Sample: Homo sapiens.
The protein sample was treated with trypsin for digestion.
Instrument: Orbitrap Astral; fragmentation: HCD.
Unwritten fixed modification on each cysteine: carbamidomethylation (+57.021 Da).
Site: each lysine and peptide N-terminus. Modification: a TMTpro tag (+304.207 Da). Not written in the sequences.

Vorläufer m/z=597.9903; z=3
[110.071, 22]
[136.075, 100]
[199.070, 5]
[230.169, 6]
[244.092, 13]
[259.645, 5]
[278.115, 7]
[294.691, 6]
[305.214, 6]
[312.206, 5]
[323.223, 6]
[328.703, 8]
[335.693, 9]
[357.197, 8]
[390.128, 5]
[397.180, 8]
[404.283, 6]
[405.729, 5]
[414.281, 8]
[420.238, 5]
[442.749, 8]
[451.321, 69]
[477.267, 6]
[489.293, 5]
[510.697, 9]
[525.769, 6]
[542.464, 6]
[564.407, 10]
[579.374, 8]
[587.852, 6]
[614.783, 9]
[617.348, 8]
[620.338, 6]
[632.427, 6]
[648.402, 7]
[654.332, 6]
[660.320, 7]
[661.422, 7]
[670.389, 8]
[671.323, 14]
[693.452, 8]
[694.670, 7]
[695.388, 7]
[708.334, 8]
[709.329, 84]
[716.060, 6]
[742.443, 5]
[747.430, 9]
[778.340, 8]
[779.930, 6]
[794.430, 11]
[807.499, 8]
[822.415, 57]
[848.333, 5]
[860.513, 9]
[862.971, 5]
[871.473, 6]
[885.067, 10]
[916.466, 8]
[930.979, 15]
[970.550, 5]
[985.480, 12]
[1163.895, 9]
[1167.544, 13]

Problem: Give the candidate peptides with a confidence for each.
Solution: DSSDIYNELK
Match confidence: 0.99

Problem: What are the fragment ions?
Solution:
* 136.075 = immonium Y
* 244.092 = internal-NE
* 278.115 = internal-YN
* 305.214 = intact tag
* 420.238 = b1
* 451.321 = y1
* 477.267 = y5-17^2
* 564.407 = y2
* 693.452 = y3
* 709.329 = b4
* 807.499 = y4
* 822.415 = b5
* 970.550 = y5
* 985.480 = b6